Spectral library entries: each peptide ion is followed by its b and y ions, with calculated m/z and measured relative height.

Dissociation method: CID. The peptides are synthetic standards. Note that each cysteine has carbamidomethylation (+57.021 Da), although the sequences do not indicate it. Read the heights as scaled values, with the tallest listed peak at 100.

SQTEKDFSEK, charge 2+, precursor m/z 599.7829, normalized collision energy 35
216.098 26 b2
276.155 9 y2
313.145 2 y5 2+
317.146 10 b3
345.159 4 b6 2+
363.187 14 y3
418.693 1 b7 2+
441.714 3 y7 2+
446.188 8 b4
462.209 2 b8 2+
492.238 63 y8 2+
510.256 89 y4
556.267 22 y9 2+
574.283 19 b5
625.283 33 y5
689.310 65 b6
753.378 42 y6
836.378 10 b7
882.420 36 y7
923.411 11 b8
983.468 100 y8
1052.453 20 b9

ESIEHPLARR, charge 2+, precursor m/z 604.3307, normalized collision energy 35
175.119 9 y1
306.701 15 y5 2+
330.166 6 b3
375.230 100 y6 2+
439.751 6 y7 2+
496.293 6 y8 2+
515.341 6 y4
517.275 6 b9 2+
539.809 79 y9 2+
612.394 18 y5
749.453 6 y6
1033.542 21 b9

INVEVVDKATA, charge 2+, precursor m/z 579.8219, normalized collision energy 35
191.103 11 y2
228.134 13 b2
262.140 1 y3
327.203 9 b3
390.235 4 y4
416.724 3 y8 2+
449.256 2 b8 2+
456.245 10 b4
466.258 3 y9 2+
484.774 14 b9 2+
505.262 17 y5
523.280 2 y10 2+
535.298 100 b10 2+
555.314 19 b5
604.330 24 y6
654.382 10 b6
703.398 18 y7
769.409 6 b7
832.441 22 y8
897.504 10 b8
931.509 19 y9
968.541 55 b9
1045.552 1 y10
1069.589 3 b10